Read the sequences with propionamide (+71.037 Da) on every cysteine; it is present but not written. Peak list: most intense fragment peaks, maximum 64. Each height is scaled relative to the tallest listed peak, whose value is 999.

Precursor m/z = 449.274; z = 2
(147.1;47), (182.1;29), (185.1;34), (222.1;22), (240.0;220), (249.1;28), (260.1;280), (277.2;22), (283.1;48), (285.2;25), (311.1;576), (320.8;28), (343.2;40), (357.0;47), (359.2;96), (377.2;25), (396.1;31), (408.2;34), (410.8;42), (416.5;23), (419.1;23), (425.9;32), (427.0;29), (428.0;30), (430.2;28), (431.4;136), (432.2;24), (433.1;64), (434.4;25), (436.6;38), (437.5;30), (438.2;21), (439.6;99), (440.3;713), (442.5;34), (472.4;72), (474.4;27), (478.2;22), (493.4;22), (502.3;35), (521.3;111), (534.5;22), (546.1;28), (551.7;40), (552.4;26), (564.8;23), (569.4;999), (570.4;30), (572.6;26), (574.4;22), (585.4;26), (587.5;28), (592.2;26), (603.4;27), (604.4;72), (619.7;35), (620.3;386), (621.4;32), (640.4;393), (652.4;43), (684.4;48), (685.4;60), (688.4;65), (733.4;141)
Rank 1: EQAPLVIK (very high)
PTMs: none
Monoisotopic mass: 896.5331 Da
Share of listed intensity explained: 70%
Backbone bonds with an ion: 6 of 7
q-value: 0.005
Residues the ladder does not order: E1-Q2
Fragment annotation:
y_1	147.1
b_2-H2O	240.0
y_2	260.1
b_3-H2O	311.1
y_3	359.2
b_4-H2O	408.2
precursor-H2O++	440.3
y_4	472.4
b_5-H2O	521.3
y_5-NH3	552.4
y_5	569.4
y_5 iso1	570.4
b_6-H2O	620.3
y_6	640.4
b_7-H2O	733.4

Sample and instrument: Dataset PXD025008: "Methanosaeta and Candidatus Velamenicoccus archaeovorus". Experimental condition: run type: fraction series; organism: Methanosaeta and Candidatus Velamenicoccus archaeovorus (enrichment culture); material: cells; medium: methanogenic medium with limonene as carbon source; fraction: gel slice 10. enzyme=trypsin. Measured on LTQ Orbitrap Velos (CID). The fragment scans are low resolution (about ±0.5 m/z).